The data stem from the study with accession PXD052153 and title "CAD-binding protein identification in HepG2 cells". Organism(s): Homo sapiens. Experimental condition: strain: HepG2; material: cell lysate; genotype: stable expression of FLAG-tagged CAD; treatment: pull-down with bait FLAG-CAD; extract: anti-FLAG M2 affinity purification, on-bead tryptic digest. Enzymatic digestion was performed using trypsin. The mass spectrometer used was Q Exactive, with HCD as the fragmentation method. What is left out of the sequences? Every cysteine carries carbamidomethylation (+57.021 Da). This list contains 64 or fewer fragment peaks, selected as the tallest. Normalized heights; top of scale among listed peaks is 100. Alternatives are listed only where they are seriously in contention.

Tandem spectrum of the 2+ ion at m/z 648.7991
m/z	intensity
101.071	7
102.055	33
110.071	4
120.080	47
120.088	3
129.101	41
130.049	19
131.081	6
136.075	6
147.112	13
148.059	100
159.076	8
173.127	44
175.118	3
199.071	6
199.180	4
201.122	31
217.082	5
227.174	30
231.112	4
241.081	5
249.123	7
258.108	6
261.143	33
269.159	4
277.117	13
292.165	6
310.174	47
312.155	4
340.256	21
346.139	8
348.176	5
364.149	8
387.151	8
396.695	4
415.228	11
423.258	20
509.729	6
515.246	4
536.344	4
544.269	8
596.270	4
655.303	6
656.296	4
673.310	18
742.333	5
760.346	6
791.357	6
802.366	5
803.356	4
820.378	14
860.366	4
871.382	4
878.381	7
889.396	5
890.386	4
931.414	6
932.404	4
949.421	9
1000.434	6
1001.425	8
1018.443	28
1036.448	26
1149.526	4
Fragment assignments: {"148.059": "y1+ +E", "261.143": "y2+ +I", "348.176": "y3+ +S", "159.076": "b2+ +GT", "415.228": "b4+ +KQ", "544.269": "b5+ +E", "673.310": "b6+ +E", "820.378": "b7+ +F", "949.421": "b8+ +E", "1036.448": "b9+ +S", "1149.526": "b10+ +I", "130.049": "y1-H2O+", "269.159": "b3-H2O+", "655.303": "b6-H2O+", "802.366": "b7-H2O+", "803.356": "b7-NH3+", "931.414": "b8-H2O+", "932.404": "b8-NH3+", "1018.443": "b9-H2O+", "509.729": "b9-H2O++", "131.081": "a2+", "173.127": "int. SI-CO", "199.071": "int. ES-H2O", "201.122": "int. SI", "217.082": "int. ES", "249.123": "int. EF-CO", "258.108": "int. QE", "277.117": "int. EF", "346.139": "int. FES-H2O", "364.149": "int. FES", "387.151": "int. QEE", "515.246": "int. KQEE", "101.071": "Q immonium", "102.055": "E immonium", "120.080": "F immonium"}
What it could be:
* GTKQEEFESIE: 0.99
Molecular formula: C55H85N13O23
Theoretical neutral mass: 1295.5881 Da
Backbone bonds with an ion: 8 of 10
Source protein: Multifunctional protein CAD (CAD, P27708)
Specificity: one end was not made by the enzyme
Order taken from the database: G1-T2, K3-Q4